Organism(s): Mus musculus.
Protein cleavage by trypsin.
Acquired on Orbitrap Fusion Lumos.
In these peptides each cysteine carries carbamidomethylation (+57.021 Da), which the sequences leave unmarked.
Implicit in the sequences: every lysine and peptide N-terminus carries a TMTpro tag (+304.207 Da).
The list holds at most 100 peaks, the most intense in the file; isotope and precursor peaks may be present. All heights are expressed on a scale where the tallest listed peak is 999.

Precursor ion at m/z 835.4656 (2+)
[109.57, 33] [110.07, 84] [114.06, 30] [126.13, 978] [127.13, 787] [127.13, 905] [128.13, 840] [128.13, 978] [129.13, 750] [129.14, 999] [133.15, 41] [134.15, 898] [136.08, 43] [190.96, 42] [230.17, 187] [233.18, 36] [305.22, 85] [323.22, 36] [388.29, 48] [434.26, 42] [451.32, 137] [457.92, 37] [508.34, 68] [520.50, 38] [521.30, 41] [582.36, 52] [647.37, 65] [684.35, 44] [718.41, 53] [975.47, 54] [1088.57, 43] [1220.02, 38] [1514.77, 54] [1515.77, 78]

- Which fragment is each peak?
  451.32: y1 +K; 582.36: y2 +M; 434.26: b1 +E; 521.30: b2 +S; 684.35: b3 +Y; 975.47: b5 +YQ; 1088.57: b6 +L; 136.08: immonium Y; 305.22: intact tag; 126.13: tag reporter; 127.13: tag reporter; 127.13: tag reporter; 128.13: tag reporter; 128.13: tag reporter; 129.13: tag reporter; 129.14: tag reporter; 133.15: tag reporter; 134.15: tag reporter

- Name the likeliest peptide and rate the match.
  ESYYQLMK
ID confidence: 99%

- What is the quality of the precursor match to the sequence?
  Compared with the calculated m/z (835.4594), the error amounts to +7.4 ppm.

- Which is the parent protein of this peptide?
  Spermidine synthase (Srm, Q64674), residues 187 to 194.